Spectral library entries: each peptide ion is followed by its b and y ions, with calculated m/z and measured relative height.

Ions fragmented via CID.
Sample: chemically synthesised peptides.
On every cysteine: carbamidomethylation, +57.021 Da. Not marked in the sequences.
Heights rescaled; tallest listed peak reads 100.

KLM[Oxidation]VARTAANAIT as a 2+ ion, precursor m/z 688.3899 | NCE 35
479.779 1 b9++
488.290 2 b4
536.800 9 b10++
559.327 2 b5
572.319 33 b11++
628.861 100 b12++
715.428 1 b6
817.453 1 y8
887.513 3 b8
888.490 2 y9
958.550 2 b9
987.558 1 y10
1134.594 2 y11
1143.630 3 b11
1247.678 2 y12

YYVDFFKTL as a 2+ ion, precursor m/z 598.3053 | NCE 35
233.150 18 y2
327.134 63 b2
328.194 9 y5++
361.245 15 y3
426.202 20 b3
508.313 22 y4
516.774 3 y8++
532.758 20 b8++
541.229 17 b4
655.381 21 y5
688.298 13 b5
770.408 59 y6
835.366 20 b6
869.477 100 y7
963.461 26 b7
1032.540 4 y8
1064.509 11 b8

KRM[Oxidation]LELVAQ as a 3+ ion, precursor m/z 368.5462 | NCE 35
147.076 13 y1
218.114 5 y2
394.228 2 b6++
430.266 3 y4
443.763 49 b7++
479.281 100 b8++
488.268 18 y8++

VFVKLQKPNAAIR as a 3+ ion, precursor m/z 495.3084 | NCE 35
175.119 6 y1
247.144 20 b2
288.203 2 y2
321.190 18 y6++
346.213 4 b3
358.229 1 b6++
359.240 6 y3
385.238 15 y7++
422.276 1 b7++
430.277 6 y4
449.267 7 y8++
470.803 3 b8++
474.307 5 b4
505.809 41 y9++
544.320 6 y5
563.343 1 b10++
569.856 70 y10++
587.392 6 b5
598.861 5 b11++
619.391 100 y11++
641.373 43 y6
692.925 21 y12++
715.450 5 b6
769.468 7 y7
843.545 4 b7
897.526 2 y8
1010.611 2 y9